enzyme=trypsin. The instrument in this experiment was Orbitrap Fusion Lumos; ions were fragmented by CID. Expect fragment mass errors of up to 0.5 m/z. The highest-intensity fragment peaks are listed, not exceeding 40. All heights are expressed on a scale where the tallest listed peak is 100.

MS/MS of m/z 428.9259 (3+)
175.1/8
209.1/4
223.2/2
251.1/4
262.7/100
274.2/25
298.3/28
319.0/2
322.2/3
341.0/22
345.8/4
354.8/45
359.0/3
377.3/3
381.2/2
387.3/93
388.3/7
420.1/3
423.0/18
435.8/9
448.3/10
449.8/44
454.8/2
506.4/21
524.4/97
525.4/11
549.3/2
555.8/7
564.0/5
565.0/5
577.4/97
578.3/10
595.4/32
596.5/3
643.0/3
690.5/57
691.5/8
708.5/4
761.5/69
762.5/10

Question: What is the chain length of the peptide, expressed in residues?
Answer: Residue count: 9.

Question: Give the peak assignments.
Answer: 175.1 y1 +R, 274.2 y2 +V, 387.3 y3 +L, 524.4 y4 +H, 262.7 y4^2, 595.4 y5 +A, 298.3 y5^2, 708.5 y6 +L, 354.8 y6^2, 454.8 y8^2 +AE, 377.3 b1 +(+229.16)-F, 448.3 b2 +A, 577.4 b3 +E, 690.5 b4 +L, 761.5 b5 +A, 381.2 b5^2, 449.8 b6^2 +H, 506.4 b7^2 +L, 555.8 b8^2 +V, 549.3 a3, 423.0 precursor-18^3, 388.3 y3 iso1, 525.4 y4 iso1, 578.3 b3 iso1, 596.5 y5 iso1, 691.5 b4 iso1, 762.5 b5 iso1

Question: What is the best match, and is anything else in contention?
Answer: {"(+229.16)-FAELAHLVR": "99%"}

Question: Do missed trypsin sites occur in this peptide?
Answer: None.